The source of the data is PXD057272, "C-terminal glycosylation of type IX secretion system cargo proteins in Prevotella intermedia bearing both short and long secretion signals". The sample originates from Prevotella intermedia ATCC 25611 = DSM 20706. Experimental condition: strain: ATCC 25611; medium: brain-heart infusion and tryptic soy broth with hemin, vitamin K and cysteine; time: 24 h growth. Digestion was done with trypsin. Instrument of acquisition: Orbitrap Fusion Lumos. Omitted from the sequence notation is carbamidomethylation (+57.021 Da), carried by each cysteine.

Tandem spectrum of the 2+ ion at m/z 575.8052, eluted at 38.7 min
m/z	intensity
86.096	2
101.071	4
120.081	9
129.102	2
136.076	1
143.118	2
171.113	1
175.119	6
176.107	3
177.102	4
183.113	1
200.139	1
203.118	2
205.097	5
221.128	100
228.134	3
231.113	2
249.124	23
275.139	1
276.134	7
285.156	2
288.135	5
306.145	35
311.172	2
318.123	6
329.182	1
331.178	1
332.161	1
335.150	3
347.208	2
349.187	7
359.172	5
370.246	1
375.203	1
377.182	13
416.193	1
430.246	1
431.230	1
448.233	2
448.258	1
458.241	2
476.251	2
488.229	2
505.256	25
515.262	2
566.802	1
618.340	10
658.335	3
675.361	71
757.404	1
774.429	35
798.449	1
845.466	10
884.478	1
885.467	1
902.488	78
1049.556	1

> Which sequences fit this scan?
#1 TFGAVGIGLCR [high]

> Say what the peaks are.
221.128 → a2
902.488 → y9
675.361 → y6
774.429 → y7
306.145 → b3
505.256 → y4
249.124 → b2
377.182 → b4
618.340 → y5
845.466 → y8
120.081 → imm(F)
349.187 → a4
276.134 → FGA internal
318.123 → y2-NH3
175.119 → y1
359.172 → b4-H2O
288.135 → b3-H2O
205.097 → FG internal
177.102 → FG-CO internal
228.134 → GAV internal
658.335 → y6-NH3
335.150 → y2
515.262 → b6-H2O
488.229 → y4-NH3
285.156 → GAVG internal
458.241 → b5-H2O
86.096 → imm(L/I)
476.251 → b5
231.113 → b2-H2O
448.233 → y3
143.118 → AV-CO internal
885.467 → y9-NH3
1049.556 → y10
448.258 → a5
375.203 → FGAV internal
566.802 → precursor-H2O++
171.113 → AV internal
757.404 → y7-NH3
798.449 → b9-H2O

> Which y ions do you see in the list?
y1, y2, y3, y4, y5, y6, y7, y8, y9 and y10.